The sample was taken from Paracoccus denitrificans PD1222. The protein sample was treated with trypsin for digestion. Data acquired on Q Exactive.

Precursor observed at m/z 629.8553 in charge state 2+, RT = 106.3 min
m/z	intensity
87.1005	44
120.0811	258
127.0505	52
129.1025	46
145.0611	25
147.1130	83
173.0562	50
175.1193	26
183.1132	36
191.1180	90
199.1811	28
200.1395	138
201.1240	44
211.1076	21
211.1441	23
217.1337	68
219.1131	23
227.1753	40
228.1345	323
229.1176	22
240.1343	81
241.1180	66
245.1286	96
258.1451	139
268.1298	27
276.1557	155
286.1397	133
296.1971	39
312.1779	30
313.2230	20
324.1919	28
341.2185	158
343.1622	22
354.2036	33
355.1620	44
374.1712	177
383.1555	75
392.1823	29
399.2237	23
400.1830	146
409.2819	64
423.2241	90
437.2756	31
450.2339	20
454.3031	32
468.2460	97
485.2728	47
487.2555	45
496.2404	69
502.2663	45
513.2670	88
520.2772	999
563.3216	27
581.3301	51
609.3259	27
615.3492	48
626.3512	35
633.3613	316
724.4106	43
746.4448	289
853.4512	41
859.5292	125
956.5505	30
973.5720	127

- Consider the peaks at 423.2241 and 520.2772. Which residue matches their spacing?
  The residue matching the gap of 97.0531 is proline (P), residue mass 97.0528.

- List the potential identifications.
  * GDINLLLPFEK: near certain, 99%

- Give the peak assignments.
  imm(F) = 120.0811, y1-H2O = 129.1025, a2 = 145.0611, y1 = 147.1130, b2 = 173.0562, int. LL-CO = 199.1811, int. IN-CO = 200.1395, int. DI-CO = 201.1240, int. LP = 211.1441, int. PF-CO = 217.1337, int. LL = 227.1753, int. IN = 228.1345, int. DI = 229.1176, int. PF = 245.1286, a3 = 258.1451, b3-H2O = 268.1298, y2 = 276.1557, b3 = 286.1397, int. INL = 341.2185, int. DIN = 343.1622, int. PFE = 374.1712, b4-NH3 = 383.1555, b4 = 400.1830, y3 = 423.2241, int. INLL = 454.3031, a5 = 485.2728, int. LPFE = 487.2555, b5-NH3 = 496.2404, y4-H2O = 502.2663, b5 = 513.2670, y4 = 520.2772, b6-NH3 = 609.3259, y5-H2O = 615.3492, b6 = 626.3512, y5 = 633.3613, y6 = 746.4448, y7 = 859.5292, y8-NH3 = 956.5505, y8 = 973.5720

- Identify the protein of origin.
  DNA-directed RNA polymerase subunit beta (rpoB, A1B015), residues 295 to 305.

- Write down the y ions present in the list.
  y1, y2, y3, y4, y5, y6, y7 and y8.

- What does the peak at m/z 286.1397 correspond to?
  That peak, m/z 286.1397, is b3: the first 3 residues (GDI), charge 1+.

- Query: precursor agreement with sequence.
  theoretical_mz=629.8557; error=-0.7 ppm.